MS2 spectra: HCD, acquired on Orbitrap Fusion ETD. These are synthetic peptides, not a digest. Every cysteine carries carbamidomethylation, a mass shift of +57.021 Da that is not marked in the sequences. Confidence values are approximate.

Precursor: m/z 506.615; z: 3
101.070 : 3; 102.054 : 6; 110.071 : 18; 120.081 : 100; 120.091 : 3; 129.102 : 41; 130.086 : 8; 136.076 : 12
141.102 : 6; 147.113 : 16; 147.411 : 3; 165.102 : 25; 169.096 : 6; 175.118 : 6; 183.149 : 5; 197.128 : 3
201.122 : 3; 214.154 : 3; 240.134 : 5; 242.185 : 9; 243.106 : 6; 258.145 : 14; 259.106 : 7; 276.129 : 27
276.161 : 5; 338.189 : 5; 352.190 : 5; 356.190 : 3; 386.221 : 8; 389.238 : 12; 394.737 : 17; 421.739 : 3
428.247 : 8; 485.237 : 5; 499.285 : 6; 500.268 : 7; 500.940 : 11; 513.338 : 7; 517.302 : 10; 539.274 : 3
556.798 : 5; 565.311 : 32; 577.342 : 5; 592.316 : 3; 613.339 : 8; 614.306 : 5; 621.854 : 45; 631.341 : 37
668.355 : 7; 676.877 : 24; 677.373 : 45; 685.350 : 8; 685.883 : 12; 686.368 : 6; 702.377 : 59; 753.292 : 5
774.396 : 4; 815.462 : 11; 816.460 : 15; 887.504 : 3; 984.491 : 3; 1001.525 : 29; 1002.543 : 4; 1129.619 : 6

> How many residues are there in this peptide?
13 residues in total.

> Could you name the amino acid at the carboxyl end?
K, lysine.

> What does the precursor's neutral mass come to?
It comes to 1516.823 Da, via (m/z − 1.00728) × 3.

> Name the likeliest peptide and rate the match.
FQIKGEIANQLEK (secure, 99%)

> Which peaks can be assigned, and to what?
120.08	imm. F
702.38	y6
677.37	b12-18(2+)
621.85	b11(2+)
129.10	y1-18
631.34	y5
565.31	b10(2+)
1001.53	b9
276.13	b2
676.88	y12-18(2+)
147.11	y1
816.46	b7
258.15	y2-18
389.24	y3
685.88	y12(2+)
815.46	y7
500.94	precursor-17(3+)
517.30	b4
242.19	int. IK
130.09	y1-17
685.35	b6-18
428.25	int. IKGE
613.34	y5-18
500.27	b4-17
259.11	b2-17
243.11	int. NQ
499.29	b4-18
1129.62	b10
686.37	b12(2+)
102.05	imm. E
556.80	b10-17(2+)
352.19	b6(2+)
614.31	y5-17
485.24	int. NQLE
276.16	y2
1002.54	b9 13C
984.49	b9-17
356.19	int. NQL
887.50	b8
101.07	imm. Q